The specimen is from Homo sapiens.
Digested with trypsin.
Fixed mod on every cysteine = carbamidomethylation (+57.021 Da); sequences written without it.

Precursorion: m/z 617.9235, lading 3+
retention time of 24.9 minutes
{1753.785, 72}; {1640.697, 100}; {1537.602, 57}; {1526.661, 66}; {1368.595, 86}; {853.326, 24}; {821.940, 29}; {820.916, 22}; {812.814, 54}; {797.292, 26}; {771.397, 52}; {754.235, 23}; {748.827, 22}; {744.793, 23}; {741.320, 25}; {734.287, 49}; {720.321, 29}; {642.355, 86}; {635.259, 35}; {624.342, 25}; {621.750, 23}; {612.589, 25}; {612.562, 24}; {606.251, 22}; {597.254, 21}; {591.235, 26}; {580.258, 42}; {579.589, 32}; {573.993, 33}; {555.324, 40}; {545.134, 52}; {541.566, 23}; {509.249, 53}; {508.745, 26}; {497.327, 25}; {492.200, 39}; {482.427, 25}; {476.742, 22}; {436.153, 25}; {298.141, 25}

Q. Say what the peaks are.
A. 555.324 (y5), 642.355 (y6), 771.397 (y7), 1537.602 (y13), 812.814 (y14^2), 853.326 (b15^2), 624.342 (y6-H2O), 635.259 (y11-H3PO4^2), 1526.661 (y14-H3PO4), 1640.697 (y15-H3PO4), 298.141 (b3-NH3)

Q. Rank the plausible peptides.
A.
* INSAVY(+79.97)S(+79.97)ADESLSAHK - 98%

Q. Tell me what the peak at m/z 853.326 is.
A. Peak m/z 853.326 -> b15^2: the first 15 residues (INSAVYSADESLSAH), charge 2+.

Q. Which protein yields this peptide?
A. PR domain zinc finger protein 4 (PRDM4, Q9UKN5), residues 786 to 801.

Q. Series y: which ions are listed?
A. y5, y6, y7, y13 and y14.